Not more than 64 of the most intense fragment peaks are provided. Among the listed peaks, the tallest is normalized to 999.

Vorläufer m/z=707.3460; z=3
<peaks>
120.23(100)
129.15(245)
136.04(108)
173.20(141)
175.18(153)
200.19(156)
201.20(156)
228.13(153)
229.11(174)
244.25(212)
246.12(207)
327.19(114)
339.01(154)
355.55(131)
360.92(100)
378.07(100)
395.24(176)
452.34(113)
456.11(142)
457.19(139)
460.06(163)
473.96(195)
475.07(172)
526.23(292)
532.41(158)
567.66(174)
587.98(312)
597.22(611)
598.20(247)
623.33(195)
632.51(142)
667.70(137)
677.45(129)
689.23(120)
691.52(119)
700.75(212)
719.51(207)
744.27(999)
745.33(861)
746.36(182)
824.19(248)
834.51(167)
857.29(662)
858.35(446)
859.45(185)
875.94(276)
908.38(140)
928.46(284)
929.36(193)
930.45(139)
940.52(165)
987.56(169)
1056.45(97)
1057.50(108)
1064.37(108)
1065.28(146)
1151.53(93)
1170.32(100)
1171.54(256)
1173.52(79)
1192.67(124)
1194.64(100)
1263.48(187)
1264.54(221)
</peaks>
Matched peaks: y1 +R 175.18, y3 +GY 395.24, y4 +M 526.23, y5 +A 597.22, y6 +F 744.27, y7 +I 857.29, y8 +A 928.46, y9 +Q 1056.45, y10 +N 1170.32, y14++ 824.19, b3 +SGT 246.12, b10 1064.37, b11 +Q 1192.67, b12 +A 1263.48, b12++ 632.51, b13++ +I 689.23, y3-NH3 378.07, b3-H2O 228.13, b4-H2O 327.19, b5-H2O 456.11, b11-H2O++ 587.98, b12-H2O++ 623.33, imm(F) 120.23, imm(Y) 136.04, y5 isotope 598.20, y7 isotope 858.35, y8 isotope 929.36
Match: SGTVEPHELNQAIFAMGYR
Confidence in the match: 0.99
Chemical formula: C93H142N26O29S | Calculated mass: 2119.0157 Da | Precursor mass error: +0.2 ppm | Cleavages seen: 11 of 18

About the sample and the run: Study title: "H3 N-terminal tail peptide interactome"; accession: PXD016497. Organism(s): Xenopus laevis. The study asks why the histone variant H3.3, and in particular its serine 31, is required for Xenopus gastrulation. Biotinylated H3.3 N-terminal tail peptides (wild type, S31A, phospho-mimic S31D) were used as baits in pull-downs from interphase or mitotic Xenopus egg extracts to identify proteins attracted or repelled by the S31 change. Proteins were digested with trypsin. Note that the data were acquired on Orbitrap Fusion with HCD fragmentation. Fragment masses are of low resolution, good to about 0.5 m/z.